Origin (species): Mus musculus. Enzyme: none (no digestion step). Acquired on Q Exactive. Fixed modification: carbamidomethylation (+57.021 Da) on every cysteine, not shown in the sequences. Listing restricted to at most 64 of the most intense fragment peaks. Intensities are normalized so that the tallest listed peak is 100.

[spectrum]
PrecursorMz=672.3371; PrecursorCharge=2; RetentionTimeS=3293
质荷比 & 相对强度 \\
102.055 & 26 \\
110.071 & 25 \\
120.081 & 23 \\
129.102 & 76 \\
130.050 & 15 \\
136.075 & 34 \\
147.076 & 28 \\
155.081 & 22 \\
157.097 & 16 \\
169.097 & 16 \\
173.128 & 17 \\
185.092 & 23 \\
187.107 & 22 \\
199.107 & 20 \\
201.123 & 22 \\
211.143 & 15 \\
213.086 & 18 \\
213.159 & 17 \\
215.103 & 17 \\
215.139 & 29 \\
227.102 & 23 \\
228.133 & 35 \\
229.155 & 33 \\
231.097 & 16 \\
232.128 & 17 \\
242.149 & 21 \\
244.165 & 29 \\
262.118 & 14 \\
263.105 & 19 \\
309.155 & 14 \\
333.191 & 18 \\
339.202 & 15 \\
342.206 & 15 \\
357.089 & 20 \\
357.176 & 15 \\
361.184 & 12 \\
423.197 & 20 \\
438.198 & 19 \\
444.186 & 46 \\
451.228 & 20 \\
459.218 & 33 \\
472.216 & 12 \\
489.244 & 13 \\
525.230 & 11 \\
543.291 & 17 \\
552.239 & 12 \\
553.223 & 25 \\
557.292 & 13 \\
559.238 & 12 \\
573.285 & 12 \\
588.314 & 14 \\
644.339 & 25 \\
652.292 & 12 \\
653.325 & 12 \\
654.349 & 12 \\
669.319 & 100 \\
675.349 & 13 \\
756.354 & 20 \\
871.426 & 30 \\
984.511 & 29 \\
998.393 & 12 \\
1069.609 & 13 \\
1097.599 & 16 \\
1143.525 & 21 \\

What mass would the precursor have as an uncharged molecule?
1342.660 Da, calculated as (m/z − 1.00728) × 2.

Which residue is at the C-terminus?
Residue: valine (V).

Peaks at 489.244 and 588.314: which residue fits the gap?
The spacing comes out at 99.070. That corresponds to valine (V), residue mass 99.068.

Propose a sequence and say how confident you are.
FGGVQVSPPNENV (high)

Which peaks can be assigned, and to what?
imm. E = 102.055, imm. F = 120.081, y2-NH3 = 215.103, y2 = 232.128, b3 = 262.118, a4 = 333.191, b4 = 361.184, b5-NH3 = 472.216, b5 = 489.244, b6 = 588.314, y6-NH3 = 652.292, y6 = 669.319, b7 = 675.349, y7 = 756.354